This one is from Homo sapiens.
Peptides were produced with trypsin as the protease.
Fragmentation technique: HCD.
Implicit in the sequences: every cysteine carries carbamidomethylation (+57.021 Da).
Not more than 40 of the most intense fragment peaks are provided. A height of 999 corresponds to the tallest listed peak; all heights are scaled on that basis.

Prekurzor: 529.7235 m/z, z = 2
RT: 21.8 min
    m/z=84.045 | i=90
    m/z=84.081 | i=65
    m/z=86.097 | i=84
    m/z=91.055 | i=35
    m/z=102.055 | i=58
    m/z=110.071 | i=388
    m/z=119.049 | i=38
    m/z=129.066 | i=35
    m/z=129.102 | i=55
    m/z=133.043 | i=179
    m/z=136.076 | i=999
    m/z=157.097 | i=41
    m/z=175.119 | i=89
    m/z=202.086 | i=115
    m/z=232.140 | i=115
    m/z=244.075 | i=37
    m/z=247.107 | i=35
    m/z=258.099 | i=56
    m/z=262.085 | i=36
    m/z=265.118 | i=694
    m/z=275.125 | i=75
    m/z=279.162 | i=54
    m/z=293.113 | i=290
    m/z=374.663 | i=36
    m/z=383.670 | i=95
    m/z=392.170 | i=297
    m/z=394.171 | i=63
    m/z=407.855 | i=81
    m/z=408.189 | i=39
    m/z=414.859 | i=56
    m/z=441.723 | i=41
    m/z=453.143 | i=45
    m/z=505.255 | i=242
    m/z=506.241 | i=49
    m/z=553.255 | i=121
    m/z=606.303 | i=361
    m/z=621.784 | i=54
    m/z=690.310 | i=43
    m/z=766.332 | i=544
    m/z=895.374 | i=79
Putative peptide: YECTICGR (99%)
PTMs: only the fixed ones
Formula: C42H67N13O15S2
Mass error: +0.3 ppm
Protein match: Zinc finger and BTB domain-containing protein 2 (ZBTB2, Q8N680)
Species: Homo sapiens
Observed mass: 1057.432 Da
Explained peaks:
- 84.045: Imm-E-H2O
- 86.097: Imm-L/I
- 102.055: Imm-E
- 133.043: Imm-C(cam)
- 136.076: Imm-Y
- 175.119: y1
- 232.140: y2
- 244.075: int(CT-H2O)
- 262.085: int(CT)
- 265.118: a2
- 293.113: b2
- 374.663: y6-H2O++
- 383.670: y6++
- 392.170: y3
- 453.143: b3
- 505.255: y4
- 606.303: y5
- 766.332: y6
- 895.374: y7